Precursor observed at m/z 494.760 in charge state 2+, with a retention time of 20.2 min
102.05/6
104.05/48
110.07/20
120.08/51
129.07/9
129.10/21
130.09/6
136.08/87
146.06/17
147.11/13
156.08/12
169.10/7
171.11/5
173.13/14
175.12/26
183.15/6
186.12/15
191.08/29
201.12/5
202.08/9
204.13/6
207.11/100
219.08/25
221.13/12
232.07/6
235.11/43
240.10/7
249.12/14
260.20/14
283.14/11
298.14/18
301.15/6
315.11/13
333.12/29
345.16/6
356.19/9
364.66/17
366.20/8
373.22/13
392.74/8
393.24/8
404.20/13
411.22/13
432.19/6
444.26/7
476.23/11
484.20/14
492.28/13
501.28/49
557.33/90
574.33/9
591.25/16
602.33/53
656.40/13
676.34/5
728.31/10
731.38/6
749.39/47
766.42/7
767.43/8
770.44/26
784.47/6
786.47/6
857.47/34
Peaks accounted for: 147.11: y1 +K | 260.20: y2 +L | 557.33: y5 +PAE | 656.40: y6 +V | 770.44: y7 +N | 857.47: y8 +S | 219.08: b2 +MS | 333.12: b3 +N | 432.19: b4 +V | 129.10: y1-H2O | 130.09: y1-NH3 | 315.11: b3-H2O | 191.08: a2 | 404.20: a4 | 298.14: int PAE | 301.15: int SNV | 411.22: int PAEL | 102.05: imm E | 104.05: imm M
Best match: MSNVPAELK
Assignment confidence: 0.99
Alternatives: none in contention
Modified residues: none | Molecular formula: C42H73N11O14S | Calculated mass: 987.5059 Da | Cleavages seen: 6 of 8 | Protein: Glycine cleavage system H protein (gcvH, P0A6U0) | Residues: 1-9 | Taxon: Escherichia coli | Residues the ladder does not order: P5-E7

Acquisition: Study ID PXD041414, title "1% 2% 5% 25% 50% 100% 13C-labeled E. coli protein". Source organism: Escherichia coli. E. coli grown in M9 with 12C/13C glucose mixes; TCA-acetone protein extraction, FASP trypsin digestion; UltiMate 3000 nanoLC with Orbitrap Fusion Tribrid, data-dependent acquisition. Sample conditions: material: cells; medium: M9 minimal medium with glucose; extract: TCA-acetone protein extract, FASP tryptic digest; treatment: 13C-glucose labelling; dose: 5% 13C atom abundance. The proteins underwent trypsin digestion. Spectra were recorded on Orbitrap Fusion using HCD fragmentation.